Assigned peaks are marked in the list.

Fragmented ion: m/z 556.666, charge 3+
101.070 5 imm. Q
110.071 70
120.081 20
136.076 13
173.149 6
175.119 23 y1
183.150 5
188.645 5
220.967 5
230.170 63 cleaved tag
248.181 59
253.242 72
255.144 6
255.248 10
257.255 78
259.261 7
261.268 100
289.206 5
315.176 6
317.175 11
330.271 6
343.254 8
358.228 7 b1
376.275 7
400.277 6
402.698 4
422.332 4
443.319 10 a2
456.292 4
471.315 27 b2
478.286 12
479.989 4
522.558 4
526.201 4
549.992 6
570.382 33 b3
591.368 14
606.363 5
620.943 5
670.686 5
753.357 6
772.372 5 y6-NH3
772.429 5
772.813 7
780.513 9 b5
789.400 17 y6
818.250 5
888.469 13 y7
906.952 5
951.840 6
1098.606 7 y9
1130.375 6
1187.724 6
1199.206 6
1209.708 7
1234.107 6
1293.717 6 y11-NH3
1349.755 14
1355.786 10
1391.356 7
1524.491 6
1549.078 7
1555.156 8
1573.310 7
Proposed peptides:
1. [TMT6plex]-QIVPIVQQQMVR [0.99]
Mods: a TMT 6/10/11-plex tag on the N-terminus; Calculated mass: 1666.9755 Da; Share of listed intensity explained: 24%; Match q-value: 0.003; Order not fixed by the main ion series: P4-I5, Q7-V11

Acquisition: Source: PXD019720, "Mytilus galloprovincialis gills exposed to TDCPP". Sample: Mytilus galloprovincialis. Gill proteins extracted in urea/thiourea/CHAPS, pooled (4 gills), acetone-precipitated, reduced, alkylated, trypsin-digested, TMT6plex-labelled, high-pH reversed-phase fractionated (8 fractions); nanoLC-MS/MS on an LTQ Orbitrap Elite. The sample: run type: fraction series; material: gills; mixed conditions: control, solvent control (acetone) and TDCPP 10 µg/L at 7 and 28 days; extract: high pH reversed-phase peptide fraction; fraction: fraction 8. Enzyme: trypsin. Tandem mass spectra were obtained on LTQ Orbitrap Elite.